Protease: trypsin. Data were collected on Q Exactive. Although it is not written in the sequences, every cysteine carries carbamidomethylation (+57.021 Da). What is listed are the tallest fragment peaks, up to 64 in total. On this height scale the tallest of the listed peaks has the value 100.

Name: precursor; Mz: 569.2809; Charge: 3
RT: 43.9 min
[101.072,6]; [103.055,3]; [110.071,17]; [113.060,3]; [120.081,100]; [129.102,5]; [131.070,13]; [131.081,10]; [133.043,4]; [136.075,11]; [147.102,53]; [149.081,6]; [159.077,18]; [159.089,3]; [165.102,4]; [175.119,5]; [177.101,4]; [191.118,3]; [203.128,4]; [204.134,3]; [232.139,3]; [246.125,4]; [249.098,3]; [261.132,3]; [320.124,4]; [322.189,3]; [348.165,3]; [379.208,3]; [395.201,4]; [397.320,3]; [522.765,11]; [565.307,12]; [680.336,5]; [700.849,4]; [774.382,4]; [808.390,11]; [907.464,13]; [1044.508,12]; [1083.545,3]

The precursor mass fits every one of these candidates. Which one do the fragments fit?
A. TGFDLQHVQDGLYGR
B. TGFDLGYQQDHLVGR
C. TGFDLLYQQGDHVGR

Option A: TGFDLQHVQDGLYGR. b and y ion matches: 12 for A, 5 for B and 5 for C.

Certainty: 99%
Peak assignments: 101.07 (immonium Q), 110.07 (immonium H), 120.08 (immonium F), 131.08 (a2+), 136.08 (immonium Y), 159.08 (b2+), 175.12 (y1+), 232.14 (y2+), 320.12 (internal GFD), 379.21 (internal LQH), 395.20 (y3+), 522.77 (y9++), 565.31 (y5+), 680.34 (y6+), 700.85 (y12++), 774.38 (y13++), 808.39 (y7+), 907.46 (y8+), 1044.51 (y9+)